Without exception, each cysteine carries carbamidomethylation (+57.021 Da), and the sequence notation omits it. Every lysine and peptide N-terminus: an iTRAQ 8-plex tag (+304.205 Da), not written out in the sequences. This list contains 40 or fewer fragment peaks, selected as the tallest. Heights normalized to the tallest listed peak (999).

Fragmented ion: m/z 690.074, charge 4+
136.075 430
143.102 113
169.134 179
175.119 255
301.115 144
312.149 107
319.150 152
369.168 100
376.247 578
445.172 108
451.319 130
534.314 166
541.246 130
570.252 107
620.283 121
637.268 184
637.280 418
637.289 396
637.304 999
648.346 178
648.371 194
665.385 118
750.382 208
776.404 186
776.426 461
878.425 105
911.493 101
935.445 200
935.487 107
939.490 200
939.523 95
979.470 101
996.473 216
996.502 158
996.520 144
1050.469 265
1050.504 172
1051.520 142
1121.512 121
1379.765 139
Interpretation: ATGNQYGPVDSGNAAN(+0.98)GQIPSYDR (high)
Calculated monoisotopic mass: 2756.2945 Da
Matched intensity: 49%
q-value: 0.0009
Observed mass: 2756.267 Da
Fragment ions: 376.247 b1, 776.426 b5, 136.075 imm. Y, 637.289 y5, 1050.469 y9, 175.119 y1, 750.382 y6, 939.490 b6, 935.445 y8, 648.371 b4, 534.314 b3, 996.502 b7, 319.150 y5^2, 1121.512 y10, 570.252 internal PVDSGN, 878.425 y7, 979.470 b7-NH3

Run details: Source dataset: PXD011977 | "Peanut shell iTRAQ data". The sample material stems from Arachis hypogaea. Experimental condition: run type: fraction series; material: shell; extract: high-pH reversed-phase peptide fraction; itraq channels: mixed treatment conditions. Enzyme used for proteolysis: trypsin. Measurements were performed with TripleTOF 5600 as the instrument.